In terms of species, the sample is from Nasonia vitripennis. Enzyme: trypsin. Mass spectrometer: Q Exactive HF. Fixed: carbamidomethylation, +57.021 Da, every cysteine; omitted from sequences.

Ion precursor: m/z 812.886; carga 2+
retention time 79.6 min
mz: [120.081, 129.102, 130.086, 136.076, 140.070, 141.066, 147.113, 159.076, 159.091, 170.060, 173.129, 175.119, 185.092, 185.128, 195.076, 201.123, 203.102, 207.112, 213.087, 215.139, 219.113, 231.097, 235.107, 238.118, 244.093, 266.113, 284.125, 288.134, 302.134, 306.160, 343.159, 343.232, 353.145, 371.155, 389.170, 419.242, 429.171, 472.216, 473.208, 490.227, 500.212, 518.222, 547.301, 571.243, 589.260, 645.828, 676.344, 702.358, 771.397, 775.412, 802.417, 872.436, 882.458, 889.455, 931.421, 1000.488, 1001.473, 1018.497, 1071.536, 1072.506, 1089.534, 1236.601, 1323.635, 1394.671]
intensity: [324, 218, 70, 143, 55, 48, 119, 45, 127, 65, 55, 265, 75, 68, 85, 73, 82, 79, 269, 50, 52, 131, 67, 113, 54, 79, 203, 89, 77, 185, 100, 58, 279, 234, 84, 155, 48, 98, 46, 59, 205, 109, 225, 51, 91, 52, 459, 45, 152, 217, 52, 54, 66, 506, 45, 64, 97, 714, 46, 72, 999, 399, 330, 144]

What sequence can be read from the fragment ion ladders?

In neutral form, the 2+ precursor at m/z 812.886 has a mass of 1623.757 Da.

y ladder, starting at 19.018 for water plus a proton, read from the C-terminus:
y1 175.119: +156.101 = R
y2 306.160: +131.041 = M
y3 419.242: +113.082 = L/I
y4 547.301: +128.059 = Q
y5 676.344: +129.043 = E
y6 775.412: +99.068 = V
y7 889.455: +114.043 = N
y8 1018.497: +129.042 = E
y9 1089.534: +71.037 = A
y10 1236.601: +147.067 = F
y11 1323.635: +87.034 = S
y12 1394.671: +71.036 = A
From the last y ion up to MH+: 230.09 = a gap consistent with E + T, or M + V

Starting from a proton (1.007), the b series reads from the N-terminus:
b2 231.097: +230.090 = a gap consistent with E + T, or M + V
b3 302.134: +71.037 = A
b4 389.170: +87.036 = S

Putting the steps together: [230.090]ASFAENVEQLMR. This is not a full sequence. Any L could be I.

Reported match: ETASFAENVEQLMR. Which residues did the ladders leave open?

- ET: calculated 230.090, observed 230.090
The whole peptide comes to 1623.756 Da, against 1623.757 measured.

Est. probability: 0.99
Peak identities: 175.119 = y1+; 306.160 = y2+; 419.242 = y3+; 547.301 = y4+; 676.344 = y5+; 775.412 = y6+; 889.455 = y7+; 1018.497 = y8+; 1089.534 = y9+; 1236.601 = y10+; 1323.635 = y11+; 1394.671 = y12+; 231.097 = b2+; 302.134 = b3+; 389.170 = b4+; 872.436 = y7-NH3+; 1000.488 = y8-H2O+; 1001.473 = y8-NH3+; 1072.506 = y9-NH3+; 213.087 = b2-H2O+; 284.125 = b3-H2O+; 371.155 = b4-H2O+; 518.222 = b5-H2O+; 589.260 = b6-H2O+; 931.421 = b9-H2O+; 203.102 = a2+; 141.066 = AS-H2O internal; 159.076 = AS internal; 207.112 = SF-CO internal; 219.113 = FA internal; 235.107 = SF internal; 244.093 = EN internal; 343.159 = ENV internal; 120.081 = F immonium